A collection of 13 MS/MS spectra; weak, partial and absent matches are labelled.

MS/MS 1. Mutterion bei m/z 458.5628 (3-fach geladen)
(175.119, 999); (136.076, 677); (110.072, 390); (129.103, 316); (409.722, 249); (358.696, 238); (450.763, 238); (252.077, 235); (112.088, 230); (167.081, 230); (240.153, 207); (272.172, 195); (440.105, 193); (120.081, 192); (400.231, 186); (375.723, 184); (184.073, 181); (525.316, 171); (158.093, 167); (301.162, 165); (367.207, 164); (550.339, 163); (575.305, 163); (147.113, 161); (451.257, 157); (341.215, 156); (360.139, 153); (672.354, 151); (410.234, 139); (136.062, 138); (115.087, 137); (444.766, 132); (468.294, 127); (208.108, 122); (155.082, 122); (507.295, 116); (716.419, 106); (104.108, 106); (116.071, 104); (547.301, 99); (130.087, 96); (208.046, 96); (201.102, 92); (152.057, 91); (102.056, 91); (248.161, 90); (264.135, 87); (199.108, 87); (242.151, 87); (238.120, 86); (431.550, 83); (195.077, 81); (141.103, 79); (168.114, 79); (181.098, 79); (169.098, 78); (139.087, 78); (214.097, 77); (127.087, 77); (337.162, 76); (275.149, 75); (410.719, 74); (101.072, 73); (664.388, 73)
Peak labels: y1 147.113; y2 248.161; y5 575.305; y6 672.354; b2 242.151; b3 341.215; y1-H2O 129.103; y1-NH3 130.087; y2-NH3^2 116.071; b5-H3PO4 507.295; imm Q 101.072; imm E 102.056
Candidate: LQVS[Phospho]PPPPTETK
Probability correct: 90%
Lower-ranked matches: none in contention

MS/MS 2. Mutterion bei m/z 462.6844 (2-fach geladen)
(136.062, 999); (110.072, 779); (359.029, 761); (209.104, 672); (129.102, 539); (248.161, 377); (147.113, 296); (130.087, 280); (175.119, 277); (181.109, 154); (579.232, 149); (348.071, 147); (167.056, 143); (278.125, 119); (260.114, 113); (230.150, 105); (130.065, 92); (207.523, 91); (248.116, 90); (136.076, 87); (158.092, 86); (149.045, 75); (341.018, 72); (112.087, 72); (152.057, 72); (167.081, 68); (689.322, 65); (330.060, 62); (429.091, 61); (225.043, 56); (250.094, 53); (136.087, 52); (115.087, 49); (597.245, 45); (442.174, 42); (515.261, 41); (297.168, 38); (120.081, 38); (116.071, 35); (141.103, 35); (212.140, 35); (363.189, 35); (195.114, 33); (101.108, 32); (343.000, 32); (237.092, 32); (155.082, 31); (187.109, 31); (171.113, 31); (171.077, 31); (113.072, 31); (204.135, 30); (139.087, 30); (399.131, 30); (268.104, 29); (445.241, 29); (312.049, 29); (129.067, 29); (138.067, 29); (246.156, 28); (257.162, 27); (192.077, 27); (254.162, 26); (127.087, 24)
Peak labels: y1 147.113; y2 248.161; y3 363.189; b2 209.104; y1-H2O 129.102; y1-NH3 130.087; y2-H2O 230.150; y6-H3PO4 689.322; b3-H3PO4 278.125; b5-H3PO4 579.232; a2 181.109; imm K 101.108; imm H 110.072
Candidate: HAS[Phospho]WDTK
Probability correct: 99%
Lower-ranked matches: none in contention

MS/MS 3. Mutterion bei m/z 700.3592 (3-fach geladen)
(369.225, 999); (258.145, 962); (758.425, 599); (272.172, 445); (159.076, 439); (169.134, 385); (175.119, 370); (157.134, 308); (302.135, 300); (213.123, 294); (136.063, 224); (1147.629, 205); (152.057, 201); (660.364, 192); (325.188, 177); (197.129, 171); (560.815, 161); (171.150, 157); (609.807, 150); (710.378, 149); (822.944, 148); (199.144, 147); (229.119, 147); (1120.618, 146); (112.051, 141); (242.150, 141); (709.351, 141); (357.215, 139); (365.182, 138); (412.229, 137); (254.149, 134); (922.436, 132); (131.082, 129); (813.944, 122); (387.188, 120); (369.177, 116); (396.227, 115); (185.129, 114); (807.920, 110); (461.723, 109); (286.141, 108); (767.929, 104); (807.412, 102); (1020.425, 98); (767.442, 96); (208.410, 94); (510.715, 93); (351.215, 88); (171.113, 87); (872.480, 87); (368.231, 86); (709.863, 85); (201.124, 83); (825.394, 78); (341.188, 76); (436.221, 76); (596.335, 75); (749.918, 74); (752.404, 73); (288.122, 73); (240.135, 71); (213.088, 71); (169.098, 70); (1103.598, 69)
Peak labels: y1 175.119; y2 272.172; y3 369.225; y11^2 609.807; y14^2 709.351; y16^2 807.412; b2 159.076; b3 258.145; b4 357.215; y3-H2O 351.215; y11-H3PO4 1120.618; y11-H3PO4^2 560.815; y12-H3PO4^2 596.335; y14-H3PO4^2 660.364; y16-H3PO4^2 758.425; y17-H3PO4^2 822.944; y18-H3PO4^2 872.480; b3-H2O 240.135; a2 131.082; internal AP 169.098; internal PV-CO 169.134; internal AV 171.113; internal VV-CO 171.150; internal PV 197.129; internal VV 199.144; internal VE-CO 201.124; internal VE 229.119; internal PVG 254.149; internal PVGA 325.188; internal PVGAA 396.227; y16^2 isotope 807.920
Candidate: SAVVEPVGAAPAVSSART[Phospho]PPR
Probability correct: 70%
Lower-ranked matches: SAVVEPVGAAPAVS[Phospho]SARTPPR 15%; SAVVEPVGAAPAVSS[Phospho]ARTPPR 15%

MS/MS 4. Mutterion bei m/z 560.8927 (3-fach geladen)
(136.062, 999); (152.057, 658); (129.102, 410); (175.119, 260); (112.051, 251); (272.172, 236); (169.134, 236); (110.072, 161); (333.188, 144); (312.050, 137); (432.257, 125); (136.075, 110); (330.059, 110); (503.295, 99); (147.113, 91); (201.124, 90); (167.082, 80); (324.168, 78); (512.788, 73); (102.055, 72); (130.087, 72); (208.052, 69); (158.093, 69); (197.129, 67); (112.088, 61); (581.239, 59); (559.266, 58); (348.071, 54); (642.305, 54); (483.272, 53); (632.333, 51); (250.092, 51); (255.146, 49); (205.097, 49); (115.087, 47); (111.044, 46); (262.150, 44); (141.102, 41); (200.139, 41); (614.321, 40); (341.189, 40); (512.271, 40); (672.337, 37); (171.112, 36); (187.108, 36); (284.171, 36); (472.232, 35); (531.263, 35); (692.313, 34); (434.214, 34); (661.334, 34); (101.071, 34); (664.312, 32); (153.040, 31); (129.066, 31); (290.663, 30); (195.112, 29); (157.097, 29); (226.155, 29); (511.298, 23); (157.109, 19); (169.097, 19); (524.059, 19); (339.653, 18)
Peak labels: y1 175.119; y2 272.172; b3 434.214; b6 692.313; y1-H2O 157.109; y1-NH3 158.093; y2-NH3 255.146; y3-H3PO4 341.189; y4-H3PO4 472.232; y5-H3PO4 559.266; a6 664.312; imm Q 101.071; imm R-NH3 112.088; imm Y 136.075
Candidate: RYNNGSGQM[Oxidation]SMS[Phospho]PR
Probability correct: 80%
Lower-ranked matches: RYNNGSGQM[Oxidation]S[Phospho]MSPR 10%

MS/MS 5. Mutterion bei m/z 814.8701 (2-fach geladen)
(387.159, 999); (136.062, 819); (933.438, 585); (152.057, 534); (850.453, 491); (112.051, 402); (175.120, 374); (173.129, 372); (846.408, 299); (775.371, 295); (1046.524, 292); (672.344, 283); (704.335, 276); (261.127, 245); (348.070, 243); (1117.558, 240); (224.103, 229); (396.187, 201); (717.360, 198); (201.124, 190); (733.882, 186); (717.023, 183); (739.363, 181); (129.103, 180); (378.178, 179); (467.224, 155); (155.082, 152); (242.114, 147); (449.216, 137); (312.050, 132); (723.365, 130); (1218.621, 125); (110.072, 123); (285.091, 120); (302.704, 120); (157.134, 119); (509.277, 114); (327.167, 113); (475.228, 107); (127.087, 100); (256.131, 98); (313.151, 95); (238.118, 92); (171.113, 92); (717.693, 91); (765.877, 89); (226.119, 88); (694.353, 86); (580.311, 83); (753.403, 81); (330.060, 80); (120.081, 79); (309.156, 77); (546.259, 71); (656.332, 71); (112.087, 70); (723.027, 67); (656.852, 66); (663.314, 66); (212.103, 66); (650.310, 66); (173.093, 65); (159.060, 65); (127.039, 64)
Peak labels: y1 175.120; y4 475.228; y5 546.259; y7 704.335; y8 775.371; y9 846.408; y10 933.438; y10^2 467.224; y11 1046.524; y12 1117.558; y13 1218.621; b3-H3PO4 242.114; b4-H3PO4 313.151; prec-H3PO4^2 765.877; imm R-NH3 112.087
Candidate: AST[Phospho]ATALSAAGTAGNER
Probability correct: 50%
Lower-ranked matches: AS[Phospho]TATALSAAGTAGNER 40%; ASTAT[Phospho]ALSAAGTAGNER 10%

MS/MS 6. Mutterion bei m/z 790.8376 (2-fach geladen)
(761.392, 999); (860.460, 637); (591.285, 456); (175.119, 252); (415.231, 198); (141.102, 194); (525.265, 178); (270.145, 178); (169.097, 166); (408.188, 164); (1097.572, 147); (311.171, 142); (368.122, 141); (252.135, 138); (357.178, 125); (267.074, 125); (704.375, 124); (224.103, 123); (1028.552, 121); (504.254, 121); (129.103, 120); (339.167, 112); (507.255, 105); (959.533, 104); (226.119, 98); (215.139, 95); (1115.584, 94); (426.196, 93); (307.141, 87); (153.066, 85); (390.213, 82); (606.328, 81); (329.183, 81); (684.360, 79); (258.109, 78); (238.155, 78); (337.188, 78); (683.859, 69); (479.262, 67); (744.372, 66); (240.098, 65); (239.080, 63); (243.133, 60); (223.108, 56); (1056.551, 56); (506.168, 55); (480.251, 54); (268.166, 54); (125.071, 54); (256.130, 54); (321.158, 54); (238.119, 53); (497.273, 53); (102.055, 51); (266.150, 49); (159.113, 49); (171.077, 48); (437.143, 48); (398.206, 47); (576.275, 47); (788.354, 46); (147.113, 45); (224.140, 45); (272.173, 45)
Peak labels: y1 175.119; y4 390.213; y5 504.254; y6 591.285; y7 704.375; y8 761.392; y9 860.460; y10 959.533; b2 267.074; b3 368.122; y8-NH3 744.372; y11-H3PO4 1028.552; y12-H3PO4 1115.584; b2-H3PO4 169.097; b3-H3PO4 270.145; b4-H3PO4 357.178; b4-H2O 437.143; a2 239.080
Candidate: S[Phospho]VTSS[Phospho]VVGLSNGSAR
Probability correct: 90%
Lower-ranked matches: none in contention

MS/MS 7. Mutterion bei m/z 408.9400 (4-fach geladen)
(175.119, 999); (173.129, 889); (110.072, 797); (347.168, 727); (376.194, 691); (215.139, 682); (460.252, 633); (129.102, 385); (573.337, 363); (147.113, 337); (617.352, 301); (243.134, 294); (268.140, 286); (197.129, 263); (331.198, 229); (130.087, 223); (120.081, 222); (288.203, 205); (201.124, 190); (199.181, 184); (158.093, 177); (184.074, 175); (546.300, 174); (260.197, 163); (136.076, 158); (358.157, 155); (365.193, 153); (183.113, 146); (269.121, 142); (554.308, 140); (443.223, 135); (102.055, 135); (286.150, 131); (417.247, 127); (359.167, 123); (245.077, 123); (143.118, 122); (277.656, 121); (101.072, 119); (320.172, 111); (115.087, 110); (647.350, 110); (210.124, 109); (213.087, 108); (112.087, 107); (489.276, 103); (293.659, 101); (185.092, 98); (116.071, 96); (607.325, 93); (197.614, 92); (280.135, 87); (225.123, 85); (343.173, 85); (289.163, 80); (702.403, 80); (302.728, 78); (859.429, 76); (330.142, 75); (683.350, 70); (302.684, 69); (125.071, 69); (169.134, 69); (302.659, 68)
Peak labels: y1 175.119; y2 288.203; y3 417.247; y4 554.308; y4^2 277.656; y5 683.350; y7^2 443.223; b2 286.150; y1-NH3 158.093; b2-H2O 268.140; b2-NH3 269.121; b3-H2O 365.193; b7-H3PO4^2 376.194; a1 102.055; imm H 110.072; imm R-NH3 112.087
Candidate: ERPST[Phospho]PTTEHELR
Probability correct: 75%
Lower-ranked matches: ERPS[Phospho]TPTTEHELR 20%

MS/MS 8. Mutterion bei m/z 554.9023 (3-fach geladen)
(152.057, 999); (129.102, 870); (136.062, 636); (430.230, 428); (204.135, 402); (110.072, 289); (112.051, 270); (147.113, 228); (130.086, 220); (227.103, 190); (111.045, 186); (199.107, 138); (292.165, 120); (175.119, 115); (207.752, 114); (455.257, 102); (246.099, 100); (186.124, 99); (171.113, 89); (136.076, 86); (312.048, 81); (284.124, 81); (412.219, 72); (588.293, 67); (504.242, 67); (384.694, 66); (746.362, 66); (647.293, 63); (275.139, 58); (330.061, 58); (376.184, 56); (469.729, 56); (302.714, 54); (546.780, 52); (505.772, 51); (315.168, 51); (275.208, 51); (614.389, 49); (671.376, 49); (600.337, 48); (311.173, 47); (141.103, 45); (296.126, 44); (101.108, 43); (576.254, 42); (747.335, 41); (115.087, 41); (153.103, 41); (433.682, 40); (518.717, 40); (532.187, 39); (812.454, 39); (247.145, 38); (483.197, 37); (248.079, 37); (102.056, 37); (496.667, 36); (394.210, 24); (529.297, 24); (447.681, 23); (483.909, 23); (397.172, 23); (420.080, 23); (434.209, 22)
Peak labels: y1 147.113; y2 204.135; y4 430.230; y5 529.297; y6 600.337; y7 671.376; b2 292.165; b7^2 496.667; b8^2 532.187; y1-H2O 129.102; y1-NH3 130.086; y2-H2O 186.124; y3-H2O 315.168; y4-H2O 412.219; y11-H3PO4^2 546.780; b2-NH3 275.139; b7-H3PO4^2 447.681; b8-H3PO4^2 483.197; b9-H3PO4^2 518.717; a1 101.108; internal PEG 284.124; imm E 102.056; imm H 110.072; imm Y 136.076
Candidate: KYT[Phospho]SQS[Phospho]HAAVPEGK
Probability correct: 50%
Lower-ranked matches: KYTS[Phospho]QS[Phospho]HAAVPEGK 20%; KYT[Phospho]S[Phospho]QSHAAVPEGK 20%

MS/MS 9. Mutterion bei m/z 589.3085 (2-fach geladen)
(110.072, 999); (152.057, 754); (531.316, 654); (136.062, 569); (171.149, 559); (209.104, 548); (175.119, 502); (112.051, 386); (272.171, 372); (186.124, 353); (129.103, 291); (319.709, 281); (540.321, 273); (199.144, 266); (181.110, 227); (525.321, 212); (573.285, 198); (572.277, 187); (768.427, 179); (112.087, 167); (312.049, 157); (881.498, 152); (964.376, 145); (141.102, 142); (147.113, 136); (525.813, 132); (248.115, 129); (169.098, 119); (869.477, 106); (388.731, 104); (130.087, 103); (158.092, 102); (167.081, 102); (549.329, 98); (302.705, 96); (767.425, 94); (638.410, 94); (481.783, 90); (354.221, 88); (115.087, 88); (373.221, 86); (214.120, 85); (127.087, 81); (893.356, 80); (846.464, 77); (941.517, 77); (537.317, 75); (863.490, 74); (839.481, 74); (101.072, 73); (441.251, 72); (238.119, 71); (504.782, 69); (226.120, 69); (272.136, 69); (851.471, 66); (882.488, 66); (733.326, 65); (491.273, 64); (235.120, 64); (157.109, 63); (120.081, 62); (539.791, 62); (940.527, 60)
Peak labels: y1 175.119; y2 272.171; y5 638.410; y5^2 319.709; b2 199.144; y1-H2O 157.109; y1-NH3 158.092; y6-H3PO4^2 354.221; y8-H3PO4 881.498; y8-H3PO4^2 441.251; a2 171.149; prec-H3PO4^2 540.321; imm R-NH3 112.087
Candidate: VVSSS[Phospho]PIRPR
Probability correct: 85%
Lower-ranked matches: VVS[Phospho]SSPIRPR 10%; VVSS[Phospho]SPIRPR 5%

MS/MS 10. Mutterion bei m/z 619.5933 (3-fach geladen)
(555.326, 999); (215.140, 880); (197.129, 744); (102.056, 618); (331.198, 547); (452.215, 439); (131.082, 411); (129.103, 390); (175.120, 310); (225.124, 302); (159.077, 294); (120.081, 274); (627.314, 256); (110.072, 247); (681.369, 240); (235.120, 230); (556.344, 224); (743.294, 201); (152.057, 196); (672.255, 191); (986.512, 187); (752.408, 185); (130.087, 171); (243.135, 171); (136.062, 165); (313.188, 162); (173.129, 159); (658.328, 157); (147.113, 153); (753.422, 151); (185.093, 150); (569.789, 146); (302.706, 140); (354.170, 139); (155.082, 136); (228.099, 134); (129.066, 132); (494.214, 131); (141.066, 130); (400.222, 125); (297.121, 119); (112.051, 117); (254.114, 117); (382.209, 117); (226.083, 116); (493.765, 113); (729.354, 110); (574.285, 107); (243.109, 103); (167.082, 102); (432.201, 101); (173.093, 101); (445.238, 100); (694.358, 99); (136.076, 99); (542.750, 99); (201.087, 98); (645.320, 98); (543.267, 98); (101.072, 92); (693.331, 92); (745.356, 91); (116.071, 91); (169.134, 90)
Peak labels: y1 147.113; y3 331.198; y6 672.255; y7 743.294; b2 159.077; y1-H2O 129.103; y1-NH3 130.087; y3-H2O 313.188; y4-H3PO4 400.222; y6-H3PO4 574.285; y7-H3PO4 645.320; b2-H2O 141.066; b3-H3PO4 228.099; b9-H3PO4^2 452.215; a2 131.082; imm E 102.056; imm F 120.081
Candidate: SAS[Phospho]PSKFESLASSS[Phospho]PSK
Probability correct: 55%
Lower-ranked matches: SASPSKFES[Phospho]LASSS[Phospho]PSK 25%; SASPS[Phospho]KFESLASSS[Phospho]PSK 5%

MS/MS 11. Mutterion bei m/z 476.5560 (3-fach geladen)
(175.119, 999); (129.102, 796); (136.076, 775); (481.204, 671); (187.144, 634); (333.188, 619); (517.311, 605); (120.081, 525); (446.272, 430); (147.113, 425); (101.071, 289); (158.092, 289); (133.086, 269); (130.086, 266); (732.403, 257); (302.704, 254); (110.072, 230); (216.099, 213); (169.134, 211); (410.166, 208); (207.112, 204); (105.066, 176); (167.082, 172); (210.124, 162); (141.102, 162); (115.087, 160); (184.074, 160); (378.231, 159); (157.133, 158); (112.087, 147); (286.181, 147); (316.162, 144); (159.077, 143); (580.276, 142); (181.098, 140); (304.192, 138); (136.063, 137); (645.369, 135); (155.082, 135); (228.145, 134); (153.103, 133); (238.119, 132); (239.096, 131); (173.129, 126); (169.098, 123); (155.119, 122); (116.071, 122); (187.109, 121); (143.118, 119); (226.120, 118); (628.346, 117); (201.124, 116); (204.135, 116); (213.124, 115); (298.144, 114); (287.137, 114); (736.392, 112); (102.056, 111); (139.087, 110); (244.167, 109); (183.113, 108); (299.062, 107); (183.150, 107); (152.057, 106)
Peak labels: y1 175.119; y3 333.188; y4 446.272; y5 517.311; y6 645.369; y7 732.403; y1-NH3 158.092; y3-NH3 316.162; y6-NH3 628.346; internal SQA 287.137; imm Q 101.071; imm R-NH3 112.087
Candidate: SS[Phospho]VGDAVSQAIGTR
Probability correct: 50%
Lower-ranked matches: S[Phospho]SVGDAVSQAIGTR 35%

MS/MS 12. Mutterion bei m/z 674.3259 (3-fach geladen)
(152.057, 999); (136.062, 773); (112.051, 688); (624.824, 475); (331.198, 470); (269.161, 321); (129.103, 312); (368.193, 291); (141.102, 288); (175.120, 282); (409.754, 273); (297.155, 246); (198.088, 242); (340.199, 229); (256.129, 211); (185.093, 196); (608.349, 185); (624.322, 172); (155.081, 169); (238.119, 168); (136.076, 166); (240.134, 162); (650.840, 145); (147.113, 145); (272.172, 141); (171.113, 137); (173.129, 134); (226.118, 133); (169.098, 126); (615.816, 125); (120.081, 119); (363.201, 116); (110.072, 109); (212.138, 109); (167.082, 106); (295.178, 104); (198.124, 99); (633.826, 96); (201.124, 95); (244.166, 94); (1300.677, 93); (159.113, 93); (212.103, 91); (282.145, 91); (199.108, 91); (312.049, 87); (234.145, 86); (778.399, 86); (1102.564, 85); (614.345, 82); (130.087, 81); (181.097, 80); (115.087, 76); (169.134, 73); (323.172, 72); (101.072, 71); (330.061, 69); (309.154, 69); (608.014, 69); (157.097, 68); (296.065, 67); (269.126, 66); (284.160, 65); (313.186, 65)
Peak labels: y1 147.113; y2 234.145; y3 331.198; y13 1300.677; y13^2 650.840; y16^2 778.399; b3 296.065; y1-H2O 129.103; y1-NH3 130.087; y3-H2O 313.186; y3-H2O^2 157.097; b3-H3PO4 198.088; b4-H3PO4 297.155; b5-H3PO4 368.193; a2 101.072
Candidate: AGS[Phospho]VAPGTPTTADADGKLPSK
Probability correct: 90%
Lower-ranked matches: none in contention

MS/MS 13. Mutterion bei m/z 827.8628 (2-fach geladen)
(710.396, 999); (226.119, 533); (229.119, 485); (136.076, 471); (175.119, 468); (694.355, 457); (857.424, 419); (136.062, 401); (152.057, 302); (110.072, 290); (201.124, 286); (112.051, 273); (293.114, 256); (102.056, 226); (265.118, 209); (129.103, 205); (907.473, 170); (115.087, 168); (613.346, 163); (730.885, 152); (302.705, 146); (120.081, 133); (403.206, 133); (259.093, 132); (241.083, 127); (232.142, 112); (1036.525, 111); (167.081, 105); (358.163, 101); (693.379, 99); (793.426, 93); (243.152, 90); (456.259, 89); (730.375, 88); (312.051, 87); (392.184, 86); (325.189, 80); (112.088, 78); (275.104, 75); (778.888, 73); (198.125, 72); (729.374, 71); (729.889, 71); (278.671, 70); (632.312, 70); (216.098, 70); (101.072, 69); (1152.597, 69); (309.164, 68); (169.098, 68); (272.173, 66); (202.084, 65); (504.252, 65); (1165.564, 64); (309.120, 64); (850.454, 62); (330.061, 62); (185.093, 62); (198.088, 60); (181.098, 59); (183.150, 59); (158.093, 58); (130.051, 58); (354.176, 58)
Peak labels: y1 175.119; y2 232.142; y4 403.206; y6 613.346; y7 710.396; b2 229.119; b3 392.184; y1-NH3 158.093; y7-NH3 693.379; y8-H3PO4 793.426; y9-H3PO4 850.454; y10-H3PO4 907.473; y11-H3PO4 1036.525; y12-H3PO4 1165.564; a2 201.124; imm E 102.056; imm R-NH3 112.088; imm Y 136.076
Candidate: VEYEEGGT[Phospho]PPLGNGR
Probability correct: 99%
Lower-ranked matches: none in contention

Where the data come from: Sample origin: Neurospora crassa. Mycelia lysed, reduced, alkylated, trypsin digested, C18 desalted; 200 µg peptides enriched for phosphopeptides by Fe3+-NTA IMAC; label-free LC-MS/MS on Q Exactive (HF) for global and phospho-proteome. Cleaved with trypsin.